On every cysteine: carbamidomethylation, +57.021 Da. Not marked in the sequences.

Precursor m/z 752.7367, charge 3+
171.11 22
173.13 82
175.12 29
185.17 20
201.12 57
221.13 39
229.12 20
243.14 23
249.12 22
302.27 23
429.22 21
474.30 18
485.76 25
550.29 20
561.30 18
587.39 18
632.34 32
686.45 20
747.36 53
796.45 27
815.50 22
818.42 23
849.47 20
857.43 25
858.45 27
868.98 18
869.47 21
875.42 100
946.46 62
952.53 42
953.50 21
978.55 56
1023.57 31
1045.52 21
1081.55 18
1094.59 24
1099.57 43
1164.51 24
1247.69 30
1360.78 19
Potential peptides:
1) SLTSMTGFALGDLLAQKFIDK (0.90)
Modified residues: none; Elemental formula: C102H166N24O31S; Intensity explained: 20%; Cleavages seen: 5 of 20; From protein: Uncharacterized protein (Esi_0073_0139, D7G6E5); Position in protein: 143-163; Neutral mass: 2255.188 Da; Order not fixed by the main ion series: S1-L2, T3-M5, T6-A9, G11-L14, A15-K21
What each peak is: 173.13 -> a2, 201.12 -> b2, 1247.69 -> y11, 869.47 -> y16(2+) M+1, 849.47 -> y7, 1360.78 -> y12, 868.98 -> y16(2+)

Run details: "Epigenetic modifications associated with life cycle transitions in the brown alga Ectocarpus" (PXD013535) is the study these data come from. Sample species: Ectocarpus siliculosus. Recorded for this sample: strain: Ec32; material: histones from isolated nuclei; extract: acid-extracted histones, SDS-PAGE gel band, protease digest. Protease for the digest: trypsin. Fragment spectra were generated by HCD and measured on Q Exactive HF-X.